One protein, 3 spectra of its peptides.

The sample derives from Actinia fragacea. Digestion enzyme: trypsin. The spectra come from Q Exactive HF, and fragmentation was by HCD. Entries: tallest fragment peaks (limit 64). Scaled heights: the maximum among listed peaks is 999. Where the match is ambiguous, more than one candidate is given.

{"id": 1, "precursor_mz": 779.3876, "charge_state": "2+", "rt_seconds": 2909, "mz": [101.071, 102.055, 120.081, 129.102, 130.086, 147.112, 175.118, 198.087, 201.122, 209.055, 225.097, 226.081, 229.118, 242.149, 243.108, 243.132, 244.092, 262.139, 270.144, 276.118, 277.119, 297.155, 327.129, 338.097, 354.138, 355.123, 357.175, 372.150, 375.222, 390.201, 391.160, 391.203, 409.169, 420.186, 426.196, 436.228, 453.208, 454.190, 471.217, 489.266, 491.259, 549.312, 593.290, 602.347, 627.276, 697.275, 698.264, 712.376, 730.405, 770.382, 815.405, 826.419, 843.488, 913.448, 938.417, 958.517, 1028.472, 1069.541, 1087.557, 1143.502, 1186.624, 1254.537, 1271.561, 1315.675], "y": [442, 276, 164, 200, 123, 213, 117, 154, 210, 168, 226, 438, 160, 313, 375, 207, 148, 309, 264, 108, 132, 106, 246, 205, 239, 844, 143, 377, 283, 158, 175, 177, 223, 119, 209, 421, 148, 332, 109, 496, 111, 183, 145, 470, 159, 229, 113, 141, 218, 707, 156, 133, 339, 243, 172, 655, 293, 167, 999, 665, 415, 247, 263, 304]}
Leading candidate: QNEVEDLQLNLDK, 99%
What each peak is: 101.071 = a1+, 102.055 = imm. E, 129.102 = y1-H2O+, 130.086 = y1-NH3+, 147.112 = y1+, 201.122 = int EV-CO, 225.097 = b2-H2O+, 226.081 = b2-NH3+, 229.118 = int EV, 242.149 = int LQ, 243.108 = b2+, 244.092 = int NE, 262.139 = y2+, 354.138 = b3-H2O+, 355.123 = b3-NH3+, 357.175 = int DLQ, 372.150 = b3+, 375.222 = y3+, 453.208 = b4-H2O+, 454.190 = b4-NH3+, 471.217 = b4+, 489.266 = y4+, 602.347 = y5+, 697.275 = b6-H2O+, 698.264 = b6-NH3+, 730.405 = y6+, 770.382 = parent-H2O++, 843.488 = y7+, 938.417 = b8-H2O+, 958.517 = y8+, 1069.541 = y9-H2O+, 1087.557 = y9+, 1186.624 = y10+, 1315.675 = y11+

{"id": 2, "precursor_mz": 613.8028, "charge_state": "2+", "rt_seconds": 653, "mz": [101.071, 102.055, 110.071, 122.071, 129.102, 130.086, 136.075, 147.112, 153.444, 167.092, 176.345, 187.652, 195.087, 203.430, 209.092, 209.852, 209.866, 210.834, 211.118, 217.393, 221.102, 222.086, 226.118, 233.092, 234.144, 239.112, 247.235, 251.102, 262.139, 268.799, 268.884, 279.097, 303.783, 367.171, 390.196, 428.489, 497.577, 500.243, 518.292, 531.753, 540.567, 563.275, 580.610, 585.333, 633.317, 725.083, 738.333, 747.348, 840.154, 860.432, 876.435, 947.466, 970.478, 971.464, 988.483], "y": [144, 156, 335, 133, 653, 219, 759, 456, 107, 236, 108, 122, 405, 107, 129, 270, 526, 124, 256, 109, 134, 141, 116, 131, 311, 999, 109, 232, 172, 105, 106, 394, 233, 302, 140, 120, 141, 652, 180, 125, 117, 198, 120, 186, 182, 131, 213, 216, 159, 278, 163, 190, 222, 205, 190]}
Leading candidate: THQLEEVQDK, 99%
What each peak is: 101.071 = imm. Q, 102.055 = imm. E, 110.071 = imm. H, 129.102 = y1-H2O+, 130.086 = y1-NH3+, 147.112 = y1+, 211.118 = a2+, 221.102 = b2-H2O+, 239.112 = b2+, 262.139 = y2+, 367.171 = b3+, 390.196 = y3+, 563.275 = y9++, 738.333 = b6+, 747.348 = y6+, 860.432 = y7+, 970.478 = y8-H2O+, 971.464 = y8-NH3+, 988.483 = y8+

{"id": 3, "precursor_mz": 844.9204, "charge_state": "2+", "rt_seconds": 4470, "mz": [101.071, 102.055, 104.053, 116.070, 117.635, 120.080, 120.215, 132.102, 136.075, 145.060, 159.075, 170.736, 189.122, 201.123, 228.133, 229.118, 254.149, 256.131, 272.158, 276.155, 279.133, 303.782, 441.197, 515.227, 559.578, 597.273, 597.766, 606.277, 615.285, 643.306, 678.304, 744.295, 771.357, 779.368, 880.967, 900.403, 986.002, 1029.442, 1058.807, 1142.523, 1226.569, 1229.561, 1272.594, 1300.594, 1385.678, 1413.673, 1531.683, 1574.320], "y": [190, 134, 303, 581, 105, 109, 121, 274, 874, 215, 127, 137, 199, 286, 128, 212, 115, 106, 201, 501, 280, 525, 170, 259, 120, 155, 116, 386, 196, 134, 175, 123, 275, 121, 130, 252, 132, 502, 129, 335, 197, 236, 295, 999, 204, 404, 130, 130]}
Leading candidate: ERDELQEELSAISGL, 99%
What each peak is: 101.071 = imm. Q, 102.055 = a1+, 132.102 = y1+, 145.060 = int SG, 159.075 = int SA, 189.122 = y2+, 201.123 = int LS, 254.149 = int LSA-H2O, 272.158 = int LSA, 276.155 = y3+, 515.227 = b8++, 606.277 = b10-H2O++, 615.285 = b10++, 643.306 = b5+, 771.357 = b6+, 779.368 = b14++, 900.403 = b7+, 1029.442 = b8+, 1142.523 = b9+, 1229.561 = b10+, 1272.594 = a11+, 1300.594 = b11+, 1385.678 = y13-H2O+, 1413.673 = b12+

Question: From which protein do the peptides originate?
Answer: Myosin-10-like (LOC116307794, A0A6P8J216, Actinia tenebrosa).